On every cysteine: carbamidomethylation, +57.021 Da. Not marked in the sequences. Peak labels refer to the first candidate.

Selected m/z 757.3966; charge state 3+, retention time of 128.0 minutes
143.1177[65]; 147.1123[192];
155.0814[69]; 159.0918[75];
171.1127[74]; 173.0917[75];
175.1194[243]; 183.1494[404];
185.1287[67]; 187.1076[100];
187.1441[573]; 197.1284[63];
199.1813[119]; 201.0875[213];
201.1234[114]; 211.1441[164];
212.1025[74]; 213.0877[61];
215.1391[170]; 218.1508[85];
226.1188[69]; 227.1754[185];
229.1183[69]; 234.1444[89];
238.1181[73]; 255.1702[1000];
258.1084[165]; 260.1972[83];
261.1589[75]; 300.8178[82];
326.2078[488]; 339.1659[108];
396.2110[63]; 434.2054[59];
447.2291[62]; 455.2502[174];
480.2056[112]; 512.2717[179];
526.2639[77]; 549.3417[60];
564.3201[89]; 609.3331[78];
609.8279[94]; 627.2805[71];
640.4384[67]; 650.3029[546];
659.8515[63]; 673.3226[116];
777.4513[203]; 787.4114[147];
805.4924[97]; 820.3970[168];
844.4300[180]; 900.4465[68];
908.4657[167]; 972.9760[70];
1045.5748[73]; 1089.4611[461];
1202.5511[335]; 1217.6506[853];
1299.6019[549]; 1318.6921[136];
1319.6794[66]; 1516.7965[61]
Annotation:
175.1194 y1
564.3201 y4
805.4924 y6
1217.6506 y10
609.3331 y10 2+
1318.6921 y11
659.8515 y11 2+
1516.7965 y13
787.4114 y14 2+
844.4300 y15 2+
908.4657 y17 2+
972.9760 y18 2+
255.1702 b2
326.2078 b3
455.2502 b4
512.2717 b5
227.1754 a2
258.1084 internal AEG
Sequence: (fo)-IIAEGANGPTTPEADKIFLER
Confidence: 90%
Alternative assignments: nothing close
Calculated monoisotopic mass: 2269.1590 Da
Explained intensity: 40%
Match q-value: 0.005
From protein: Glutamate dehydrogenase 1, mitochondrial (Glud1, P10860)
Location: 400-420
Protein's organism: Rattus norvegicus
Precursor neutral mass: 2269.168 Da

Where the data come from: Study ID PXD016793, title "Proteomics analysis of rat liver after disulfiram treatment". The sample was taken from Rattus norvegicus. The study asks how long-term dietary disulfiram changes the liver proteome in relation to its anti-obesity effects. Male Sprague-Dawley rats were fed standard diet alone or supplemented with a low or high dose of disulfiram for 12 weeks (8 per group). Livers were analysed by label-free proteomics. Experimental condition: strain: Sprague-Dawley; material: liver; treatment: none (standard diet alone); dose: 0 mg/kg body weight; medium: standard diet; time: 12 weeks. Digest: trypsin. Measured on Q Exactive (HCD).